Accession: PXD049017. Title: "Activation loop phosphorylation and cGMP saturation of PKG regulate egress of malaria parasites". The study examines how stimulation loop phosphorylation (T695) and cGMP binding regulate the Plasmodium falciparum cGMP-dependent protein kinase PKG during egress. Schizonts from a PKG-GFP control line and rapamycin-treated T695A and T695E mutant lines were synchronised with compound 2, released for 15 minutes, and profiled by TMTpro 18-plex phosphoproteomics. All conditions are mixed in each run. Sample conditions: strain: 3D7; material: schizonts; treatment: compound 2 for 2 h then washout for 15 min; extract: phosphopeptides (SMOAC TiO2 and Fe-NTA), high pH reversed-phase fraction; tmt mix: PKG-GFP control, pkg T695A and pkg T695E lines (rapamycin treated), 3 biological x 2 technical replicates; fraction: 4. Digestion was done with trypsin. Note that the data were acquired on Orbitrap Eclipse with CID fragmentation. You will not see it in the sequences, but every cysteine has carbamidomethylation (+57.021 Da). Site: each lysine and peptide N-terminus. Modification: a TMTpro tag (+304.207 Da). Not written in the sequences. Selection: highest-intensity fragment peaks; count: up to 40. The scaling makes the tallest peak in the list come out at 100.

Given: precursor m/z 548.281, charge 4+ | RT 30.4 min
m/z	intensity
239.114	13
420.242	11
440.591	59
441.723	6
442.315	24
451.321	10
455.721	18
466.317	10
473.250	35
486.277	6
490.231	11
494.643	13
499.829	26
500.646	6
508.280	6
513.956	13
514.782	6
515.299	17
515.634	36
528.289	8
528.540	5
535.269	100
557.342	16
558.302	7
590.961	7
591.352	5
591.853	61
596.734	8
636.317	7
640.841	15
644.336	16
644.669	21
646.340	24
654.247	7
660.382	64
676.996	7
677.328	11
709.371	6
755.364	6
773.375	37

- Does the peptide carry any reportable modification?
  Yes. Present: phosphorylation on S6.

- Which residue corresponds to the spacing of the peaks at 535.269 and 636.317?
  The gap amounts to 101.048; the matching residue is threonine (T) at residue mass 101.048.

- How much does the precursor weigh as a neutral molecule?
  The expression (m/z − 1.00728) × 4 evaluates to 2189.095 Da.

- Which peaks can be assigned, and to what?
  y1+ 451.321 | y2++ 442.315 | y3++ 499.829 | y4++ 557.342 | y5++ 640.841 | y6++ 709.371 | y6+++ 473.250 | y9+++ 590.961 | b1+ 420.242 | b2+ 535.269 | b3+ 636.317 | b4+ 773.375 | b5++ 455.721 | b7++ 596.734 | b8++ 654.247 | y5-H3PO4++ 591.853 | y6-H3PO4++ 660.382 | b4-H2O+ 755.364 | b6-H3PO4++ 490.231 | TH internal 239.114

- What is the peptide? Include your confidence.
  DDTHHS(ph)DDKK, probability 99%

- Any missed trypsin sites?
  1, on the C-terminal side of K9.